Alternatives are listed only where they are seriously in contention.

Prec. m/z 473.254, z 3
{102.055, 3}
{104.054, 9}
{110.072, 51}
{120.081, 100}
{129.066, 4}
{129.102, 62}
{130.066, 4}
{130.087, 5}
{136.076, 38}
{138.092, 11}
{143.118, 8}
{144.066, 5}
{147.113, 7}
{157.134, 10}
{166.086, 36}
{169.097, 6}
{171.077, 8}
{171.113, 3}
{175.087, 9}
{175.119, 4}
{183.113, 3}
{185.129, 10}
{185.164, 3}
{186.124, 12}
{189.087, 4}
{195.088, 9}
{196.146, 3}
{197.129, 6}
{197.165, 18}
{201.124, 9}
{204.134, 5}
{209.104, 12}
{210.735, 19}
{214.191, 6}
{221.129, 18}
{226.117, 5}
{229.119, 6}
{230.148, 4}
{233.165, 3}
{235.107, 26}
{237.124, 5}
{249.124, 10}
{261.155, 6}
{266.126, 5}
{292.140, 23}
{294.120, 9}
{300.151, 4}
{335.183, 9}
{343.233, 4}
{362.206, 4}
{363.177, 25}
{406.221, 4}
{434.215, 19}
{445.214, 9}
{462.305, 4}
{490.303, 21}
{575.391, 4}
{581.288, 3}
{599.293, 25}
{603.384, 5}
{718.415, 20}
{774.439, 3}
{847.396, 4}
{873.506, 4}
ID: KITFLDTPGHAAF - secure
Share of listed intensity explained: 47% | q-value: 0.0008 | Organism: Bacillus subtilis
Labelled peaks: 166.09 = y1+ +F, 237.12 = y2+ +A, 445.21 = y4+ +HA, 599.29 = y6+ +PG, 300.15 = y6++, 343.23 = b3+ +KIT, 490.30 = b4+ +F, 603.38 = b5+ +L, 718.42 = b6+ +D, 214.19 = a2+, 462.31 = a4+, 575.39 = a5+, 266.13 = int. GHA, 292.14 = int. PGH, 362.21 = int. ITF, 363.18 = int. PGHA, 434.22 = int. PGHAA, 110.07 = imm(H), 120.08 = imm(F)

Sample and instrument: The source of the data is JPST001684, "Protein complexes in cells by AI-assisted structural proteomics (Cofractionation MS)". The sample was taken from Bacillus subtilis subsp. subtilis str. 168. Enzyme: trypsin. The instrument used was Q Exactive.